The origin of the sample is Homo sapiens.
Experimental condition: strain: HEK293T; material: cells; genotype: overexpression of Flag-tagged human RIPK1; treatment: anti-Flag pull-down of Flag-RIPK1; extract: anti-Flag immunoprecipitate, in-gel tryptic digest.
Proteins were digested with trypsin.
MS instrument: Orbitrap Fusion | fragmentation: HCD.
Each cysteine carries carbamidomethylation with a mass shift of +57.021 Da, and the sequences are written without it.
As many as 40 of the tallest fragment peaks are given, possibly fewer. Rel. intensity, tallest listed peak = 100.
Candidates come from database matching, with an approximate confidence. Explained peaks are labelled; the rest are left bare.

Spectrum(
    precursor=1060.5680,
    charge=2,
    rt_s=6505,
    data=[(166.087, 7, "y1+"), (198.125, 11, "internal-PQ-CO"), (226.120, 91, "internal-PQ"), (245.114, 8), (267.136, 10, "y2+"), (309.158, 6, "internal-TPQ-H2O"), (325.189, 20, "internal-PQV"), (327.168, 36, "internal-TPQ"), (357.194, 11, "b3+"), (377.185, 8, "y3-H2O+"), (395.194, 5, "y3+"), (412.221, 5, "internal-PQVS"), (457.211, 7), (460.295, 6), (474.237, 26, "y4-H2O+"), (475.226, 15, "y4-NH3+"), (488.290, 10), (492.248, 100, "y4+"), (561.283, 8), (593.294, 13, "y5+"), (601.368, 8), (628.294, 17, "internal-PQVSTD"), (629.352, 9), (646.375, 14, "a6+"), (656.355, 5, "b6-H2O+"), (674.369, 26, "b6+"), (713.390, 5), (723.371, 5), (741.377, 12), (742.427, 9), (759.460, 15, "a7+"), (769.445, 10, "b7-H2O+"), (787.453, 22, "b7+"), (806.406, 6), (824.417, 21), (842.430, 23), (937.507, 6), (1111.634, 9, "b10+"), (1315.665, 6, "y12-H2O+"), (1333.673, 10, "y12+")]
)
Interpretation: IWGLGFLPQVSTDLTPQTF
Posterior probability: 0.99
PTMs: none | Elemental formula: C101H150N22O28 | Calculated monoisotopic mass: 2119.0990 Da | Explained intensity: 78% | Protein: DnaJ homolog subfamily C member 10 (DNAJC10, Q8IXB1) | Protein positions: 662-680 | Neutral mass: 2119.121 Da | Peptide ends: one end was not made by the enzyme